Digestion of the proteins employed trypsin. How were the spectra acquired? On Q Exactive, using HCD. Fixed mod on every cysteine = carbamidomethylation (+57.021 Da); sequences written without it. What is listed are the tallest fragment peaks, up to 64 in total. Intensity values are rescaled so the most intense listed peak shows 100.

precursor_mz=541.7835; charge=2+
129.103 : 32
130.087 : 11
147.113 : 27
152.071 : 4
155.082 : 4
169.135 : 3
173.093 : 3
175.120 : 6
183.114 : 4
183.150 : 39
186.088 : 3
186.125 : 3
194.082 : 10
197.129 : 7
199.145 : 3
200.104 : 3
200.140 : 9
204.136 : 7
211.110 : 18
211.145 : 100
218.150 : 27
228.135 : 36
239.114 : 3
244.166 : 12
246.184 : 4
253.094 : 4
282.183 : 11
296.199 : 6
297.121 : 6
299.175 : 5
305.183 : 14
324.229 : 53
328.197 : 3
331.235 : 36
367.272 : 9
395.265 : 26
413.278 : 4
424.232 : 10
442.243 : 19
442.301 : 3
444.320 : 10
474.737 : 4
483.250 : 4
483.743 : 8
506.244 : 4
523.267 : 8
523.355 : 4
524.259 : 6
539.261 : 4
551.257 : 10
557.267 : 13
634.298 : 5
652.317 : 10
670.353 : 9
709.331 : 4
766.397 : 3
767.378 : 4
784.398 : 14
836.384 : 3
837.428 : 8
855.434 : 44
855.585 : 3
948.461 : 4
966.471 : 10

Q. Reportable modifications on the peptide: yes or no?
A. No reportable modification.

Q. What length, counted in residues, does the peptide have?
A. Number of residues: 10.

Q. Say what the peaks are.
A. 147.11 = y1 +K, 204.14 = y2 +G, 305.18 = y3 +T, 442.24 = y4 +H, 557.27 = y5 +D, 670.35 = y6 +L, 784.40 = y7 +N, 855.43 = y8 +A, 228.14 = b2 +VQ, 299.18 = b3 +A, 129.10 = y1-H2O, 130.09 = y1-NH3, 186.13 = y2-H2O, 424.23 = y4-H2O, 539.26 = y5-H2O, 837.43 = y8-H2O, 966.47 = y9-NH3, 483.25 = y9-H2O++, 211.11 = b2-NH3, 200.14 = a2

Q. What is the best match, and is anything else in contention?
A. VQANLDHTGK - 99%

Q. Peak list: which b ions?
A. b2 and b3.

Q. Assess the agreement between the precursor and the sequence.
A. The calculated m/z is 541.7831, so the error is +0.8 ppm.